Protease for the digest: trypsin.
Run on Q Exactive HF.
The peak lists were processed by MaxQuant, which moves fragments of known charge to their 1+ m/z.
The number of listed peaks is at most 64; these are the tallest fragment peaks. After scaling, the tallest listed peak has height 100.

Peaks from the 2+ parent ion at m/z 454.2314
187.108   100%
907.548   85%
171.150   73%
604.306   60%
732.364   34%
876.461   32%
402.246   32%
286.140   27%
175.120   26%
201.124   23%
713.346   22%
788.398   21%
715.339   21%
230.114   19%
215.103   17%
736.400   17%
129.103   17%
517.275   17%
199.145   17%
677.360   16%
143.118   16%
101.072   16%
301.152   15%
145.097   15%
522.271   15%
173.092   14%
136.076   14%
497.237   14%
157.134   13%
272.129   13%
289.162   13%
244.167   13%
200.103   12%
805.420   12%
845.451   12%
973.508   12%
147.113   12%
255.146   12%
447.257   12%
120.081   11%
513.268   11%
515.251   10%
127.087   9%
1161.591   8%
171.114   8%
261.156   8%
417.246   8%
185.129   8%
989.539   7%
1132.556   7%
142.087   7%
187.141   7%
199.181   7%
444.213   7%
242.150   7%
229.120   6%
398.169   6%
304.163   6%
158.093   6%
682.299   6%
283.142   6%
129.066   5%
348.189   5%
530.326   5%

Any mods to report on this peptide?
Yes. What should be reported: oxidation on M3.

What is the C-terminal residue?
Residue: arginine (R).

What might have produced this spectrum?
TEM(+15.99)ILER
Confidence: confident, 99%

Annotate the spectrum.
158.093 -> y1-NH3 | 175.120 -> y1 | 304.163 -> y2 | 417.246 -> y3 | 530.326 -> y4 | 604.306 -> b5 | 677.360 -> y5 | 715.339 -> b6-H2O | 788.398 -> y6-H2O

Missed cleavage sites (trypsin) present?
Missed cleavages: none.